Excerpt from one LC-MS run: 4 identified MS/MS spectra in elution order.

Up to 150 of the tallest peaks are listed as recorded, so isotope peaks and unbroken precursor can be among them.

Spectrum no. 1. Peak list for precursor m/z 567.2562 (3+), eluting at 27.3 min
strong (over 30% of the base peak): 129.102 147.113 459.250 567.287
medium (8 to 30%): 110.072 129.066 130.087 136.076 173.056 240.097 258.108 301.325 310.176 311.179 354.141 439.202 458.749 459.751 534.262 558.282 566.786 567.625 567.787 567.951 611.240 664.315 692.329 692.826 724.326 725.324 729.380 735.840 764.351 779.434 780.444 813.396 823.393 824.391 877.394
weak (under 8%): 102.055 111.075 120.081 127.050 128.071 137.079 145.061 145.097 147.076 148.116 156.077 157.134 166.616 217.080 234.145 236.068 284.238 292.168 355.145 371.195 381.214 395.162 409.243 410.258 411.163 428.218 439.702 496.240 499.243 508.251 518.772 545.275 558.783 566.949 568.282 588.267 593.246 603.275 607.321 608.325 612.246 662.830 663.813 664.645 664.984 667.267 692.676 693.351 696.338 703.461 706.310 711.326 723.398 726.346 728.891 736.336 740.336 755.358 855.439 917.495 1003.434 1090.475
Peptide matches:
#1 GN[+0.9840]GSGGSRENSTVDFSK	strong, 90%
Fragment ions:
Imm-E	102.055
Imm-F	120.081
y1-H2O	129.102
y1-NH3	130.087
a2	145.061
y1	147.113
y1 isotope	148.116
b2	173.056
y2	234.145
y3	381.214
y4	496.240
y12^2	663.813
y12^2 isotope	664.315
y13^2	692.329
y13^2 isotope	692.826
y14^2	735.840
y14^2 isotope	736.336
y15-H2O^2	755.358
y15^2	764.351

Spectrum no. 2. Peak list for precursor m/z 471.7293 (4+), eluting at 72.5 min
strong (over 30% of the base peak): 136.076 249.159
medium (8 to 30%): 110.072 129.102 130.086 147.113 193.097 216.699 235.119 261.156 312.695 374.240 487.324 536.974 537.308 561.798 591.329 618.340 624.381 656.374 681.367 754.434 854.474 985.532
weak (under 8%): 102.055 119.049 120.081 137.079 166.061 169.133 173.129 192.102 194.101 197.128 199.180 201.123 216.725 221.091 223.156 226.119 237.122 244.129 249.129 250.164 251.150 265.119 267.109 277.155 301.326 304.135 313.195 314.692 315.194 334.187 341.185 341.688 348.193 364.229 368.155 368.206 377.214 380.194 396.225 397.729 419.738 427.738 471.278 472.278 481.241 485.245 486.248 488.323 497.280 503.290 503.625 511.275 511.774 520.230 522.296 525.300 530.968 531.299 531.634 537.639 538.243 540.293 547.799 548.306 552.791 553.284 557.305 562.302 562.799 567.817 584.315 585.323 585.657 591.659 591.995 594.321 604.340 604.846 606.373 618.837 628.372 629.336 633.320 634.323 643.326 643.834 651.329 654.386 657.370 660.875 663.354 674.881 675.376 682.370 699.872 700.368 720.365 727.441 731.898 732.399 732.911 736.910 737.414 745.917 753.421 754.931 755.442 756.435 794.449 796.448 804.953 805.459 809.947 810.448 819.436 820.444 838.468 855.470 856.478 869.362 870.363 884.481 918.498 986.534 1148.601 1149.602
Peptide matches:
#1 GYPHLCSICDLPVHSNK as its M+1 isotope	very strong, 98%
Fragment ions:
Imm-H	110.072
y1-H2O	129.102
y1-NH3	130.086
Imm-Y	136.076
Imm-Y isotope	137.079
y1	147.113
a2	193.097
a2 isotope	194.101
b2	221.091
y2-NH3	244.129
y2	261.156
internal LCS	304.135
internal PVH	334.187
y6^2	341.185
y6^2 isotope	341.688
y7^2	397.729
y4	485.245
y4 isotope	486.248
internal PHLCS	538.243
y5	584.315
y5 isotope	585.323
internal PHLCSI	651.329
y6-H2O	663.354
y6	681.367
y6 isotope	682.370
y7	794.449

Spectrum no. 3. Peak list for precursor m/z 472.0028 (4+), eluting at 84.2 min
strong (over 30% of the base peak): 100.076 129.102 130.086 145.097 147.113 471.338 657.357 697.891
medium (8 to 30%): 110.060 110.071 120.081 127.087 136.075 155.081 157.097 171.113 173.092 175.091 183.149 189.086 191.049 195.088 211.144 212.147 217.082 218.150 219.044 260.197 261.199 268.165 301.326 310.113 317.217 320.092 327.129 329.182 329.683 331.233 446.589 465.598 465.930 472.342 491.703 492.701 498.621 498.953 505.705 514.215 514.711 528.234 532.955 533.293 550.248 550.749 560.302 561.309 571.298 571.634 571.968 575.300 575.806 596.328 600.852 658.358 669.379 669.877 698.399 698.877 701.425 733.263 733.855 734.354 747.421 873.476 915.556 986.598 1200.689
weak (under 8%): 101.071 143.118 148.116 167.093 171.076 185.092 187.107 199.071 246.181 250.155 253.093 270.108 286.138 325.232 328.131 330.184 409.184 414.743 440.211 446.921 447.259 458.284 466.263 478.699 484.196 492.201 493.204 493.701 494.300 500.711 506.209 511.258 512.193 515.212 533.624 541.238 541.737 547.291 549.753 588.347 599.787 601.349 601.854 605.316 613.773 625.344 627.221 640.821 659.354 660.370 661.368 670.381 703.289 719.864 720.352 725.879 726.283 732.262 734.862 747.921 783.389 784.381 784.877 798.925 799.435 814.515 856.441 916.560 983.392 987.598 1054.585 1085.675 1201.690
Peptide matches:
#1 ATDCVGHDVATLLRDAVK as its M+1 isotope	strong, 90%
Fragment ions:
Imm-H	110.071
y1-H2O	129.102
y1-NH3	130.086
a2	145.097
y1	147.113
y1 isotope	148.116
b2-H2O	155.081
b2	173.092
y2	246.181
b3-H2O	270.108
internal DVA	286.138
internal GHD	310.113
y3	317.217
internal TDC	320.092
internal VGHD	409.184
y12^3	446.589
y12^3 isotope	446.921
y12^3 2nd isotope	447.259
y8^2	458.284
y13^3	465.598
y13^3 isotope	465.930
y13^3 2nd isotope	466.263
y14^3	498.621
y14^3 isotope	498.953
y15^3	532.955
y15^3 isotope	533.293
y15^3 2nd isotope	533.624
y16^3	571.298
y16^3 isotope	571.634
y16^3 2nd isotope	571.968
y5	588.347
y11^2	600.852
y11^2 isotope	601.349
y11^2 2nd isotope	601.854
y12-H2O^2	660.370
y12^2	669.379
y12^2 isotope	669.877
y12^2 2nd isotope	670.381
y13^2	697.891
y13^2 isotope	698.399
y6	701.425
y14^2	747.421
y14^2 isotope	747.921
b15^2	784.381
b15^2 isotope	784.877
y15^2	798.925
y7	814.515
y16^2	856.441
y8	915.556
y8 isotope	916.560
y9	986.598
y9 isotope	987.598
y10	1085.675
y11	1200.689
y11 isotope	1201.690

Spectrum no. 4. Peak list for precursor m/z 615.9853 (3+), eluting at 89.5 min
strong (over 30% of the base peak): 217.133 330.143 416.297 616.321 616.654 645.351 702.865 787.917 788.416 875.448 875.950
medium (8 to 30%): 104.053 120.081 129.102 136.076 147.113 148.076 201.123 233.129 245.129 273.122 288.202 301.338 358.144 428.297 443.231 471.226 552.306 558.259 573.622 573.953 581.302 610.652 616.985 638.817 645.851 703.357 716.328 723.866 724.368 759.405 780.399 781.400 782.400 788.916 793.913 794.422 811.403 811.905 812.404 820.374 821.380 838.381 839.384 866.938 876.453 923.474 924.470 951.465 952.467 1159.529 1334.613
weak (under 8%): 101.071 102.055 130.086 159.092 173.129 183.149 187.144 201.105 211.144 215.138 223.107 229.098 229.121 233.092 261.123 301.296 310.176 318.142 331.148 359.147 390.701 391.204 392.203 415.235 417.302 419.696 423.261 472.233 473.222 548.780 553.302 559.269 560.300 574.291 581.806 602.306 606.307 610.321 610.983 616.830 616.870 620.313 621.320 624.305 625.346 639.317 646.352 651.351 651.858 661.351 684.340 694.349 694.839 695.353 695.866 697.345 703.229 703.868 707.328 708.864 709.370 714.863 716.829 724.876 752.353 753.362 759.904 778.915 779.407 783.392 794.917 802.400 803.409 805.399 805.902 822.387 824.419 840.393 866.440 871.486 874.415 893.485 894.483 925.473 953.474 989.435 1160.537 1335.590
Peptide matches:
#1 ARYQTMSILPMELYK as its M+2 isotope	strong, 95%
Fragment ions:
Imm-Q	101.071
Imm-E	102.055
Imm-M	104.053
y1-H2O	129.102
y1-NH3	130.086
Imm-Y	136.076
y1	147.113
y2	310.176
y6^2	390.701
b3	391.204
b7^2	419.696
y3	423.261
y4	552.306
b10^2	581.302
b10^2 isotope	581.806
b5-H2O	602.306
b5	620.313
b5 isotope	621.320
y6	780.399
y6 isotope	781.400
y6 2nd isotope	782.400
b7-H2O	820.374
b7-H2O isotope	821.380
b7-H2O 2nd isotope	822.387
b7	838.381
b7 isotope	839.384
b7 2nd isotope	840.393
y7	893.485
y7 isotope	894.483
a8	923.474
a8 isotope	924.470
a8 2nd isotope	925.473
b8	951.465
b8 isotope	952.467
b8 2nd isotope	953.474

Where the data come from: The origin of the sample is Mus musculus. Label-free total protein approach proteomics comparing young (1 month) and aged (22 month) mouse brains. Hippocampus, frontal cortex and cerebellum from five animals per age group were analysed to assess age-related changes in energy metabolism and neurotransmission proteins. The sample: strain: C57BL/10J; extract: SDS lysate, MED FASP LysC and trypsin digest. The peptides result from digestion with trypsin. Spectra were recorded on Q Exactive HF using HCD fragmentation.